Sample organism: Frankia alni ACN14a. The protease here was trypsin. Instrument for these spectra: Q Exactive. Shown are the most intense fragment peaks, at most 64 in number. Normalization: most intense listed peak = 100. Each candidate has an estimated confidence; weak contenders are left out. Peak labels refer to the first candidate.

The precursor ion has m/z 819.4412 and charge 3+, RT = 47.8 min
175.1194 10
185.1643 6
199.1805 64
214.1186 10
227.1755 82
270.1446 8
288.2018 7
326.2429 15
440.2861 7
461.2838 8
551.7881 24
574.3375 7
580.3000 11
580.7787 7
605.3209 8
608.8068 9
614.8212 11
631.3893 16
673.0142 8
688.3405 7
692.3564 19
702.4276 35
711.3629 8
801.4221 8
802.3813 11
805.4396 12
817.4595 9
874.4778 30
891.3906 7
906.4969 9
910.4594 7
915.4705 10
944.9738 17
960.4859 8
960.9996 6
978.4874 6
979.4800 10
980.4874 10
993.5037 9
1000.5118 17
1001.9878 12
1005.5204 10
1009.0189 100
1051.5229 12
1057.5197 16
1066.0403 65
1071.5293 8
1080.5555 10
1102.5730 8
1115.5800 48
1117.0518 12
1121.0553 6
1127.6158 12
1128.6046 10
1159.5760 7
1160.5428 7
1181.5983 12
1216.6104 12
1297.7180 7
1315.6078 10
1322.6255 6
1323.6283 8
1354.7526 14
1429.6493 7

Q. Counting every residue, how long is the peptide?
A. Residue count: 24.

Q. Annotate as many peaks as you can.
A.
ion	m/z
a2	199.1805
VN internal	214.1186
b2	227.1755
b3	326.2429
b4	440.2861
y4	461.2838
y11++	551.7881
y12++	580.3000
y13++	608.8068
y6	631.3893
PTGRFE internal	688.3405
y7	702.4276
y8	817.4595
y9	874.4778
y19++	960.4859
y20-NH3++	1000.5118
y10	1005.5204
y20++	1009.0189
y21-NH3++	1057.5197
y21++	1066.0403
y11	1102.5730
y22++	1115.5800
b10	1127.6158
y12	1159.5760
y13	1216.6104
b12	1297.7180
b13	1354.7526

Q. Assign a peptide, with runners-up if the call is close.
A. LLVNPTGRFEIGGPMGDAGLTGRK [0.99]
Probably mixed in: MSGDLSSNVTVSVTSSTISSNVASK, 3+, precursor 820.07. Ions: y7 692.3564, y8 805.4396, b9 891.3906, y11 1080.5555, y12 1181.5983